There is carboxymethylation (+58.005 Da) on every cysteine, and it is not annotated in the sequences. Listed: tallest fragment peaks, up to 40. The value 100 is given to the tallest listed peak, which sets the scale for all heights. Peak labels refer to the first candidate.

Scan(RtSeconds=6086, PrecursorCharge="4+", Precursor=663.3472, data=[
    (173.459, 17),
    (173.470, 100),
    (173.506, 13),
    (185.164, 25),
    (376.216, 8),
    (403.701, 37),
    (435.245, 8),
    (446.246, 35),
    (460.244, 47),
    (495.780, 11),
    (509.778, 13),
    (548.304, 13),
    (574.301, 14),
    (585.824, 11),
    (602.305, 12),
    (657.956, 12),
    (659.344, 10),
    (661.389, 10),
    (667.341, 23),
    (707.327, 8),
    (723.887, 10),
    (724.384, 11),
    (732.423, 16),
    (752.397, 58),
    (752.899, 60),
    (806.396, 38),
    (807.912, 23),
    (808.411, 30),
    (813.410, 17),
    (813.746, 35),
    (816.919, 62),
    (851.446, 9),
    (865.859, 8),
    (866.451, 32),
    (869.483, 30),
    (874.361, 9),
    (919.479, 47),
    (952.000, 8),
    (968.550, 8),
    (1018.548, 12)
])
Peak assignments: 816.919 (y15++); 752.899 (y14++ isotope); 752.397 (y14++); 919.479 (b8); 460.244 (b8++); 806.396 (b7); 403.701 (b7++); 813.746 (y22+++ isotope); 866.451 (y16++); 808.411 (y15-NH3++); 869.483 (y8); 185.164 (a2); 807.912 (y15-H2O++); 667.341 (y12++); 813.410 (y22+++); 732.423 (y7); 574.301 (b10++); 548.304 (y5); 509.778 (b9++); 602.305 (b5); 1018.548 (b9); 585.824 (y11++); 724.384 (y13++ isotope); 661.389 (y6); 723.887 (y13++); 376.216 (y3); 968.550 (y9); 435.245 (y8++)
Best hit: VIHDHFGIVEGLM(+31.99)TTVHAITATQK
P(correct): 90%
Alternatives: none
Modified residues: dioxidation on M13
Chemical formula: C117H188N32O36S
Theoretical neutral mass: 2649.3585 Da
Precursor error: +0.5 ppm
Intensity explained: 75%
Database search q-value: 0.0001
Order not fixed by the main ion series: V1-I2, H3-H5, F6-G7, T20-A21, T22-K24

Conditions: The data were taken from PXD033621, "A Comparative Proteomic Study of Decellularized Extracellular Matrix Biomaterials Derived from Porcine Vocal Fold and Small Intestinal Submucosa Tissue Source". The sample analysed here came from Sus scrofa. Sample conditions: material: small intestinal submucosa; treatment: decellularized (commercial). Protein digestion was performed with trypsin. MS/MS acquired on Orbitrap Fusion.